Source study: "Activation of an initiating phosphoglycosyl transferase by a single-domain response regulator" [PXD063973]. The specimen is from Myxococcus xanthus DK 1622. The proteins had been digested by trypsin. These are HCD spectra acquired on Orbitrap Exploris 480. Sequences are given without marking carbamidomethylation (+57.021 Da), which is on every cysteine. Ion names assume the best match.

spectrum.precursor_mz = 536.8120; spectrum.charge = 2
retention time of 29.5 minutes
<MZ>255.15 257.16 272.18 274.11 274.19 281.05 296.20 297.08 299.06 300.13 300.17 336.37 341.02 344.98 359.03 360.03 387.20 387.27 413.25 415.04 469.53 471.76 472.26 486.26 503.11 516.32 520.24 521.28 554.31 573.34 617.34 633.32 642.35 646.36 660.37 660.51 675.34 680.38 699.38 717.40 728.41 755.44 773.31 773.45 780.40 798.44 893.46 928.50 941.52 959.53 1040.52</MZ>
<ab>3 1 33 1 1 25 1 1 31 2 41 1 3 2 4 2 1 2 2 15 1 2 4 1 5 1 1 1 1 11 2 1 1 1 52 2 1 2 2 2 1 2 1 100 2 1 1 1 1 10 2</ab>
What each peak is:
- y2, 274.19
- y3, 387.27
- y4, 516.32
- y5, 573.34
- y6, 660.37
- y7, 773.45
- y8, 959.53
- b2, 300.17
- b3, 413.25
- y2-NH3, 257.16
- y6-H2O, 642.35
- y7-H2O, 755.44
- y8-H2O, 941.52
- y8-NH3++, 471.76
- a2, 272.18
- int(SGE), 274.11
Proposed peptide: LWLSGELVR (confident, 99%)
Mods: none; Error: +1.6 ppm; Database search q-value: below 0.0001; From protein: Long-chain-fatty-acid CoA ligase (MXAN_1528, Q1DC43); Residues: 256-264; Species: Myxococcus xanthus; Neutral mass: 1071.609 Da; Order not shown by the fragments: V8-R9